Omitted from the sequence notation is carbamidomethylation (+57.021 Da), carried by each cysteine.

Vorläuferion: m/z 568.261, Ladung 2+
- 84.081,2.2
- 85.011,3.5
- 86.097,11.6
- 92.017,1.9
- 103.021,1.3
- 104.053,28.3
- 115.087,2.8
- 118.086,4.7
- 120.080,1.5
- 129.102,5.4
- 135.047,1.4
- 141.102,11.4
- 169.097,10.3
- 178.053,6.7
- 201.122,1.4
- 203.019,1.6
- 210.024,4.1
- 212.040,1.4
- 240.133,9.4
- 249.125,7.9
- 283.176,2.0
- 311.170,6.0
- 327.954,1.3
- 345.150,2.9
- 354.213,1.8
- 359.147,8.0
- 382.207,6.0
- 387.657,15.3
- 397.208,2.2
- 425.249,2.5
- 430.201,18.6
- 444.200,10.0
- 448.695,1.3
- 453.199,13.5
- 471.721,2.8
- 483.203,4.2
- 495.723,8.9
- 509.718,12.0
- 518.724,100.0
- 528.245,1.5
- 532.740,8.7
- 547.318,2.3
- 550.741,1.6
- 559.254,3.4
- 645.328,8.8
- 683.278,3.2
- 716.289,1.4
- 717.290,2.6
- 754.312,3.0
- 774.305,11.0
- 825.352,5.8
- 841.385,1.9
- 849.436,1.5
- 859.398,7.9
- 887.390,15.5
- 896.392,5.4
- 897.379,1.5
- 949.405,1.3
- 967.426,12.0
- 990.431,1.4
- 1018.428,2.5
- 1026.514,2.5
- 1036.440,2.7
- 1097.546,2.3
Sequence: APAAAAPEGLMV plus a calcium ion in place of two protons (+37.947 Da), site not determined, probability 90%
Identified fragments: 118.086 = y1 | 249.125 = y2 | 683.278 = y6 | 754.312 = y7 | 825.352 = y8 | 896.392 = y9 | 967.426 = y10 | 169.097 = b2 | 240.133 = b3 | 311.170 = b4 | 382.207 = b5 | 717.290 = b8 | 774.305 = b9 | 887.390 = b10 | 1018.428 = b11 | 949.405 = y10-H2O | 141.102 = a2 | 283.176 = a4 | 354.213 = a5 | 859.398 = a10 | 990.431 = a11 | 559.254 = precursor-H2O^2 | 86.097 = imm L/I | 104.053 = imm M

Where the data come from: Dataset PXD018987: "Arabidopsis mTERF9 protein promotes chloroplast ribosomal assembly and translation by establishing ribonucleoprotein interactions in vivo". The sample was prepared from Arabidopsis thaliana. Peptides were generated by digestion with trypsin. Mass spectrometer: Q Exactive.